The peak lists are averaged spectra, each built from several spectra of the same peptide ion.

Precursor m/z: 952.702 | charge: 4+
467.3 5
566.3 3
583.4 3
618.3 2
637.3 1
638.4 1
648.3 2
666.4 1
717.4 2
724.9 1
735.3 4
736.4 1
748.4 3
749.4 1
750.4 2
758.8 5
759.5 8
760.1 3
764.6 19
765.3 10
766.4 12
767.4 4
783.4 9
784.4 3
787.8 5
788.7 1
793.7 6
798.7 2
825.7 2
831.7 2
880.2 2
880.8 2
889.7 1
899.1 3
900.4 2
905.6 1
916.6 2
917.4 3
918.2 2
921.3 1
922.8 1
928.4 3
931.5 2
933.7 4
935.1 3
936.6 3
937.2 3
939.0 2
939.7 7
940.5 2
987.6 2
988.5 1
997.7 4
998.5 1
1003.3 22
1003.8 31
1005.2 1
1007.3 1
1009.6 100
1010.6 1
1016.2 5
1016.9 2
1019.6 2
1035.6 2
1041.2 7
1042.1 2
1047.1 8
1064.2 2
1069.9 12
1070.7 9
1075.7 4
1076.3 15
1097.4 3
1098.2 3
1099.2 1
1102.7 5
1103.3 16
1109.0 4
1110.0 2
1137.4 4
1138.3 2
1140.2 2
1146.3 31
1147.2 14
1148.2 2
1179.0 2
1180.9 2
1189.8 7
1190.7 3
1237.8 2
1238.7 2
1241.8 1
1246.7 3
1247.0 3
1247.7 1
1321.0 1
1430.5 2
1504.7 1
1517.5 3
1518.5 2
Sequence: QGANIVSLPEC[+57.0215]FNSPYGTNYFPEYAEKIPGESTK
P(correct): 99%
Calculated monoisotopic mass: 3806.7774 Da; Matched intensity: 53%; Bond coverage: 7 of 33; Species: Rattus norvegicus
Interpreted peaks: 1009.6 = b10; 1146.3 = y20^2; 1003.3 = y26-H2O^3; 764.6 = y20^3; 1103.3 = y29-NH3^3 or y29-H2O^3; 1076.3 = y28^3; 1069.9 = y28-H2O^3; 766.4 = b8-NH3; 765.3 = b8-H2O; 783.4 = b8; 1189.8 = y21^2; 1016.2 = y18^2; 467.3 = b5-NH3; 767.4 = b8-NH3 isotope; 1246.7 = y22^2; 784.4 = b8 isotope; 583.4 = b6; 566.3 = b6-NH3; 1010.6 = b10 isotope

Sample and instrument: Taxonomy: Rattus norvegicus. The peptide ions were fragmented by CID. Fragments were measured at unit resolution, so match them within 0.5 m/z.